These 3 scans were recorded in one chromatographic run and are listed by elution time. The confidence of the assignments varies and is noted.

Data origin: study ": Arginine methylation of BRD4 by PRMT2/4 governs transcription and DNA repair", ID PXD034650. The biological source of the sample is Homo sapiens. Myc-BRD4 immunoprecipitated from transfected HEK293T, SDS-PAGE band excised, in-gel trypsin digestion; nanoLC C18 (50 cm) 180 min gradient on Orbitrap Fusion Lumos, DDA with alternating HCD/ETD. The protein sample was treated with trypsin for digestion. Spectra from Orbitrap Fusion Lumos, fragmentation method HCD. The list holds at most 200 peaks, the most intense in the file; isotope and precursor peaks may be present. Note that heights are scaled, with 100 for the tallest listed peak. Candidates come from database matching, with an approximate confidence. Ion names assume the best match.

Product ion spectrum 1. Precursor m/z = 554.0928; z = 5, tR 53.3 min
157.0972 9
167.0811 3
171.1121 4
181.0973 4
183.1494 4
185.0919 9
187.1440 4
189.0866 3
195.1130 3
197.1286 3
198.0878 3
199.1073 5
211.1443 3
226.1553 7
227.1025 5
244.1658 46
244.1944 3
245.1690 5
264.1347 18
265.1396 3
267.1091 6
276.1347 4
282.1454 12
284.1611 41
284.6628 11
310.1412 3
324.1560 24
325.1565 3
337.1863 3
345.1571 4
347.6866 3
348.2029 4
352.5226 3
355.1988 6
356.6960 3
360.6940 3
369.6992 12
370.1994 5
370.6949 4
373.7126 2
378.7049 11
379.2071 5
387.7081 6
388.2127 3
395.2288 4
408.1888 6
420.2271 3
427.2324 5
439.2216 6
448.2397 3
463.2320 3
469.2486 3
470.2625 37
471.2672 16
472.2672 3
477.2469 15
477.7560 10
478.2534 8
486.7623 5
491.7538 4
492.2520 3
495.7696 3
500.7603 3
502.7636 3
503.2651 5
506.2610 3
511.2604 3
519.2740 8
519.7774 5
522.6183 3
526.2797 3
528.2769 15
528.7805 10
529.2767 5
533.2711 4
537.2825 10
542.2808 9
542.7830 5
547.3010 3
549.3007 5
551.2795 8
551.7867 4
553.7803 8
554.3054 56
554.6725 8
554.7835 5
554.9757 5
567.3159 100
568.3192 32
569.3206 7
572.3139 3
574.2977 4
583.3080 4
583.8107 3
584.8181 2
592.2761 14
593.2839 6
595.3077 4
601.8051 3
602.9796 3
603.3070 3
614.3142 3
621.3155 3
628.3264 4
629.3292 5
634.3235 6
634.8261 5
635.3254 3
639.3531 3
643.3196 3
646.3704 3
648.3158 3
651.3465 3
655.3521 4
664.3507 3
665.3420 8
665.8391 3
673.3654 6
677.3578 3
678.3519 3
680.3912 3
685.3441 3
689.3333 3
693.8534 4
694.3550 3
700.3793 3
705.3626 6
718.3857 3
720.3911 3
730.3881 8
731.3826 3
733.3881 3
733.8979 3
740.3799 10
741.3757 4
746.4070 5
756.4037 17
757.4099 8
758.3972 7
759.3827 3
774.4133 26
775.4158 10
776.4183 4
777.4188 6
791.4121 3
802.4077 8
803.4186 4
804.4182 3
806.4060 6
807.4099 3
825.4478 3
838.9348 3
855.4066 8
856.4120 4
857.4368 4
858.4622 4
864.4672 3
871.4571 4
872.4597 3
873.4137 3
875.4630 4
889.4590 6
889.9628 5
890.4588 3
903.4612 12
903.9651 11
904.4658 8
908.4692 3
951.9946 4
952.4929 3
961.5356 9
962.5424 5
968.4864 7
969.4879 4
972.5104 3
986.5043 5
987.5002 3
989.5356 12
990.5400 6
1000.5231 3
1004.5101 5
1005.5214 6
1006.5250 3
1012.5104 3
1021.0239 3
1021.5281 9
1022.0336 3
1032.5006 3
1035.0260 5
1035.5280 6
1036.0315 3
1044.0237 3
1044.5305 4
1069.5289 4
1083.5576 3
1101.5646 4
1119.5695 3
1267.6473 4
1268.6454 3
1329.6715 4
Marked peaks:
  244.17 y2
  470.26 y4
  567.32 y5
  284.16 y5++
  680.39 y6
  961.54 y9
  614.31 y11++
  572.31 b5
  673.37 b6
  337.19 b6++
  774.41 b7
  387.71 b7++
  871.46 b8
  972.51 b9
  486.76 b9++
  1101.56 b10
  551.28 b10++
  1329.67 b12
  665.34 b12++
  838.93 b15++
  903.46 b16++
  951.99 b17++
  1000.52 b18++
  1044.02 b19++
  226.16 y2-H2O
  355.20 y3-H2O
  549.30 y5-H2O
  537.28 y10-NH3++
  889.46 y16-NH3++
  655.35 b6-H2O
  756.40 b7-H2O
  378.70 b7-H2O++
  427.23 b8-H2O++
  477.76 b9-H2O++
  1083.56 b10-H2O
  542.28 b10-H2O++
  705.36 b13-NH3++
  1035.03 b19-H2O++
  157.10 PS-CO internal
  167.08 PS-H2O internal
  171.11 TP-CO internal
  181.10 TP-H2O internal
  183.15 PI-CO internal
  185.09 PS internal
  195.11 PP internal
  199.11 TP internal
  211.14 PI internal
  227.10 EP internal
  264.13 PPS-H2O internal
  267.11 HE internal
  282.15 PPS internal
  324.16 EPP internal
  348.20 PIH internal
  395.23 PPSL internal
  463.23 DPIH internal
  477.25 PIHE internal
  574.30 PIHEP internal
  245.17 y2 isotope
  265.14 PPS-H2O internal isotope
  284.66 y5++ isotope
  325.16 EPP internal isotope
  379.21 b7-H2O++ isotope
  388.21 b7++ isotope
  471.27 y4 isotope
  472.27 y4 2nd isotope
  478.25 b9-H2O++ isotope
  542.78 b10-H2O++ isotope
  568.32 y5 isotope
  569.32 y5 2nd isotope
  665.84 b12++ isotope
  757.41 b7-H2O isotope
  775.42 b7 isotope
  776.42 b7 2nd isotope
  872.46 b8 isotope
  889.96 y16-NH3++ isotope
  890.46 y16-NH3++ 2nd isotope
  903.97 b16++ isotope
  904.47 b16++ 2nd isotope
  952.49 b17++ isotope
  962.54 y9 isotope
  1035.53 b19-H2O++ isotope
  1036.03 b19-H2O++ 2nd isotope
  1044.53 b19++ isotope
Putative IDs:
#1 RKADTTTPTT(+27.99)IDPIHEPPSLPPEPK: about even, 55%
#2 RKADTTTPT(+27.99)TIDPIHEPPSLPPEPK: less likely, 30%
Positional isomers that this scan does not fully resolve.

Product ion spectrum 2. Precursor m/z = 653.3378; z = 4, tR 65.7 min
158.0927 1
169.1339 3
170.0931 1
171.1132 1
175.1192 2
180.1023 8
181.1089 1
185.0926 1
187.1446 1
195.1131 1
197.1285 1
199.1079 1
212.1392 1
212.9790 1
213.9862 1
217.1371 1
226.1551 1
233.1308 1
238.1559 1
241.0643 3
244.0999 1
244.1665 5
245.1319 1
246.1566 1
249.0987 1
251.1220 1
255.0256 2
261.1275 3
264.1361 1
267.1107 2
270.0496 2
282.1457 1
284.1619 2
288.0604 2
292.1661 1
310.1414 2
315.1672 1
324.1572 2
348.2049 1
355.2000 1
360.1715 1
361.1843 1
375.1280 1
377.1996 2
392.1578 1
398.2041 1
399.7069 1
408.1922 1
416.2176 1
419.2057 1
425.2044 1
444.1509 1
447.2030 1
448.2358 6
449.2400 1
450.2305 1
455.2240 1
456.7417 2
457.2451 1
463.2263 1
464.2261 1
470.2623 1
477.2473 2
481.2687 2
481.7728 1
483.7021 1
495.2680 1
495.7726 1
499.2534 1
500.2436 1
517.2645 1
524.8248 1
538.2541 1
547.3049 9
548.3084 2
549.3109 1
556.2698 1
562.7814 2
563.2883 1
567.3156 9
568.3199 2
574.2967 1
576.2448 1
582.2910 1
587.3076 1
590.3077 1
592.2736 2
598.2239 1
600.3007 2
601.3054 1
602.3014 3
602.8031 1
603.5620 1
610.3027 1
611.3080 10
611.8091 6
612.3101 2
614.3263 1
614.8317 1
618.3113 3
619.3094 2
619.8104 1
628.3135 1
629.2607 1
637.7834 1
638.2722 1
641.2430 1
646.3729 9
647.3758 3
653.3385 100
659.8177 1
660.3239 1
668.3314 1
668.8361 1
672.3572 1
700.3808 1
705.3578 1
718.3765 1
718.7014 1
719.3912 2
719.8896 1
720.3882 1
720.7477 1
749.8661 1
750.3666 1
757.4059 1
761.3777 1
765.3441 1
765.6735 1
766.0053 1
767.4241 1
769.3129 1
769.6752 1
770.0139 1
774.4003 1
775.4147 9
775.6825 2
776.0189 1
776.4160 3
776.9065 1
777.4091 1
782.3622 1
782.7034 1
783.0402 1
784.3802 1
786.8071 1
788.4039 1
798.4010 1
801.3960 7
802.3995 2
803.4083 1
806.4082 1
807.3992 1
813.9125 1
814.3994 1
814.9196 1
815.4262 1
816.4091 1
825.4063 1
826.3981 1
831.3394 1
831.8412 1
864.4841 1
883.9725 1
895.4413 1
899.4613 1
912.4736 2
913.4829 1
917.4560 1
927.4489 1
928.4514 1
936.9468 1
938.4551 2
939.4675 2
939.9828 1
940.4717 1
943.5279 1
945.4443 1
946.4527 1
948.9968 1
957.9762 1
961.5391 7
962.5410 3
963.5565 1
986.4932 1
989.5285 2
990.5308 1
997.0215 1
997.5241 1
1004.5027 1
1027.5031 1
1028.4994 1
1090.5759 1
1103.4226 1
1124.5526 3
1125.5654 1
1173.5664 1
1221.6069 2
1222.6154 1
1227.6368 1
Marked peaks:
  244.17 y2
  470.26 y4
  567.32 y5
  284.16 y5++
  864.48 y8
  961.54 y9
  481.27 y9++
  1090.58 y10
  1227.64 y11
  614.33 y11++
  719.39 y13++
  776.91 y14++
  997.02 y18++
  315.17 b3
  416.22 b4
  517.26 b5
  618.31 b6
  816.41 b8
  1173.57 b11
  825.41 b15++
  226.16 y2-H2O
  355.20 y3-H2O
  943.53 y9-H2O
  939.98 y17-NH3++
  398.20 b4-H2O
  499.25 b5-H2O
  600.30 b6-H2O
  798.40 b8-H2O
  399.71 b8-H2O++
  927.45 b9-H2O
  464.23 b9-H2O++
  653.34 precursor++++
  264.14 PPS-H2O internal
  282.15 PPS internal
  324.16 EPP internal
  348.20 PIH internal
  477.25 PIHE internal
  574.30 PIHEP internal
  481.77 y9++ isotope
  568.32 y5 isotope
  601.31 b6-H2O isotope
  614.83 y11++ isotope
  619.31 b6 isotope
  719.89 y13++ isotope
  720.39 y13++ 2nd isotope
  928.45 b9-H2O isotope
  962.54 y9 isotope
  997.52 y18++ isotope
Putative IDs:
#1 KADTTTPTT(+27.99)IDPIHEPPSLPPEPK: less likely, 20%
#2 KADTTTPT(+27.99)TIDPIHEPPSLPPEPK: less likely, 20%
Positional isomers that this scan does not fully resolve.

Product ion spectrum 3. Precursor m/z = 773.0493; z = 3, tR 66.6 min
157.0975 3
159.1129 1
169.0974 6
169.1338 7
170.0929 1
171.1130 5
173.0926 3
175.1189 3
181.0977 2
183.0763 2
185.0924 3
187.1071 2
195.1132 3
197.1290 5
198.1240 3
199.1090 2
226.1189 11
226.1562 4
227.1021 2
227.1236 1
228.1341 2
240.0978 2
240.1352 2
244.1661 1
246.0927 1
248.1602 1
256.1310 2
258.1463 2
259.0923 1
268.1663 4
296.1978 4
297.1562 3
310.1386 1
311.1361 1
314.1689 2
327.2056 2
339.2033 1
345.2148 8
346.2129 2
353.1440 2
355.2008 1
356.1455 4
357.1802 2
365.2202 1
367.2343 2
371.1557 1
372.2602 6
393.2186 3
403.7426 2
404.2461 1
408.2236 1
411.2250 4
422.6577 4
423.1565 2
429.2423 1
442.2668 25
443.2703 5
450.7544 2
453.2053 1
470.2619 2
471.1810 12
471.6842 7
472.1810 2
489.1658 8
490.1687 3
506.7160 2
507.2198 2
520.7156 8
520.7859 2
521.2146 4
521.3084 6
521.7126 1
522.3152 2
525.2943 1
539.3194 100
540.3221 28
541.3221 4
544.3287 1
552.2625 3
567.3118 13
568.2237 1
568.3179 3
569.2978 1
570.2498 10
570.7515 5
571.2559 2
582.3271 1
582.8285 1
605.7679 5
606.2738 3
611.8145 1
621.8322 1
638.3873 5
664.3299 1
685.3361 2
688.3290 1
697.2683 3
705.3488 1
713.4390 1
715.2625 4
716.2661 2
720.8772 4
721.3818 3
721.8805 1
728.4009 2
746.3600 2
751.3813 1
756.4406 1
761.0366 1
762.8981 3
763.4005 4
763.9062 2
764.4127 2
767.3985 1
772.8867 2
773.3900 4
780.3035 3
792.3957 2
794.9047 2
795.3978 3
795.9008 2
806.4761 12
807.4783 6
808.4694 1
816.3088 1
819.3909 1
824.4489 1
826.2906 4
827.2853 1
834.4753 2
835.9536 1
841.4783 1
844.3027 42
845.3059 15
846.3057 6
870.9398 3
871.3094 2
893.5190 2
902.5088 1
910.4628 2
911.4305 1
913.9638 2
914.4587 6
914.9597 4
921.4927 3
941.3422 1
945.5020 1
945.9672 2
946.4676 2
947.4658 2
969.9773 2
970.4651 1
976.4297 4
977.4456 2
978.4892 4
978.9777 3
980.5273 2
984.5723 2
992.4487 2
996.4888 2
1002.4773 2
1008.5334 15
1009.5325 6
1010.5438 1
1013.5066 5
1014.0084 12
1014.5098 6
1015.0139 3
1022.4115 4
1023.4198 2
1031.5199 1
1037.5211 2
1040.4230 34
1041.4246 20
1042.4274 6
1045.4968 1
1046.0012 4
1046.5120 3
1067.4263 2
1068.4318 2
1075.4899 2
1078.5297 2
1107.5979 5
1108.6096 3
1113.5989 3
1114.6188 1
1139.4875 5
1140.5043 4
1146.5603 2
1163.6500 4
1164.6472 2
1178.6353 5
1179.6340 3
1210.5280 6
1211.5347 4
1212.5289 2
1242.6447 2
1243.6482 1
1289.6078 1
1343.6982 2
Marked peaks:
  248.16 y2
  345.21 y3
  442.27 y4
  539.32 y5
  638.39 y6
  806.48 y8
  403.74 y8++
  921.49 y9
  1008.53 y10
  1107.60 y11
  1178.64 y12
  489.17 b4
  715.26 b6
  844.30 b7
  941.34 b8
  1040.42 b9
  1139.49 b10
  1210.53 b11
  327.21 y3-H2O
  521.31 y5-H2O
  346.21 y7-H2O++
  181.10 b2-CH4SO
  780.30 b7-CH4SO
  826.29 b7-H2O
  976.43 b9-CH4SO
  1022.41 b9-H2O
  1075.49 b10-CH4SO
  816.31 a7
  159.11 VS-CO internal
  169.10 PA internal
  169.13 PV-CO internal
  171.11 VA internal
  187.11 VS internal
  195.11 PP internal
  197.13 PV internal
  199.11 PT internal
  227.10 EP internal
  240.14 AVS-H2O internal
  258.15 AVS internal
  259.09 EE internal
  268.17 PAV internal
  296.20 PVV internal
  356.15 EPE internal
  365.22 PAVP internal
  367.23 PVVA internal
  371.16 SS(+27.99)PA internal
  552.26 PEEPV internal
  568.22 PDEPE internal
  697.27 PDEPEE internal
  404.25 y8++ isotope
  443.27 y4 isotope
  490.17 b4 isotope
  522.32 y5-H2O isotope
  540.32 y5 isotope
  541.32 y5 2nd isotope
  716.27 b6 isotope
  807.48 y8 isotope
  845.31 b7 isotope
  846.31 b7 2nd isotope
  1009.53 y10 isotope
  1010.54 y10 2nd isotope
  1023.42 b9-H2O isotope
  1041.42 b9 isotope
  1042.43 b9 2nd isotope
  1108.61 y11 isotope
  1179.63 y12 isotope
  1211.53 b11 isotope
  1212.53 b11 2nd isotope
Putative IDs:
#1 M(+15.99)PDEPEEPVVAVSS(+27.99)PAVPPPTK: about even, 45%
#2 M(+15.99)PDEPEEPVVAVS(+27.99)SPAVPPPTK: about even, 45%
Positional isomers that this scan does not fully resolve.